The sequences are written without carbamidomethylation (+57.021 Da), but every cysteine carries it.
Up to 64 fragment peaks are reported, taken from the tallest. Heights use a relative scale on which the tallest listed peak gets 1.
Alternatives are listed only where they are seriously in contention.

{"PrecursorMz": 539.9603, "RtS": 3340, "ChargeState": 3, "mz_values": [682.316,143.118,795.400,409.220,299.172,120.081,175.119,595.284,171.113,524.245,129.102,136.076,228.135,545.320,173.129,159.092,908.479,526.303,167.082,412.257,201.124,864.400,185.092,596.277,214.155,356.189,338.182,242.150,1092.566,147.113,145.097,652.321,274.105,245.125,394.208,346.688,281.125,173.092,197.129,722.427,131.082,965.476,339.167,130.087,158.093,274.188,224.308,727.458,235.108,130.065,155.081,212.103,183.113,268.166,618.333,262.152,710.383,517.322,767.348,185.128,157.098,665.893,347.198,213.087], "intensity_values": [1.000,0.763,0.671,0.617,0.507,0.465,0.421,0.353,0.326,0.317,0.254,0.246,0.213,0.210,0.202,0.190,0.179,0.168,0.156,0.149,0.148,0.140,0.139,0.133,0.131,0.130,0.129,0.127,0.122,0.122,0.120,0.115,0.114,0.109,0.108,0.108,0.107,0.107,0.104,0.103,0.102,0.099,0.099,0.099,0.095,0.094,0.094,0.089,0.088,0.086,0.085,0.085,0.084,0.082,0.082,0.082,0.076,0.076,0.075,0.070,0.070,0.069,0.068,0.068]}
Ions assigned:
ion	m/z
y1	175.12
y2	262.15
y3	409.22
y4	524.25
y5	595.28
y6	682.32
y7	795.40
y8	908.48
y10	1092.57
b2	171.11
b3	299.17
b4	412.26
b5	526.30
b7	710.38
y1-NH3	158.09
y2-NH3	245.13
a2	143.12
internal PS-CO	157.10
internal PS-H2O	167.08
internal SI-CO	173.13
internal SI-H2O	183.11
internal PS	185.09
internal SI	201.12
internal NP	212.10
internal QI-CO	214.16
internal VQ	228.14
internal FS	235.11
internal QI	242.15
internal SAD	274.11
immonium F	120.08
Potential peptides:
#1 AVQINPSILSADFSR [very high, 99%]
Modified residues: none; Elemental formula: C71H116N20O23; Monoisotopic mass: 1616.8522 Da; Precursor mass error: +4.2 ppm; Matched intensity: 67%; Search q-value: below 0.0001; Source protein: Ribulose-phosphate 3-epimerase (rpe, A0ABY6I252); Taxon: Streptomyces peucetius; Observed mass: 1616.859 Da; Order not shown by the fragments: A1-V2, P6-S7

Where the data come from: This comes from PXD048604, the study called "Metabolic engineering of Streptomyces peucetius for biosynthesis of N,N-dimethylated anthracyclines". Species: Streptomyces peucetius subsp. caesius. The proteins were cleaved with trypsin. MS2 spectra: HCD, acquired on Q Exactive HF.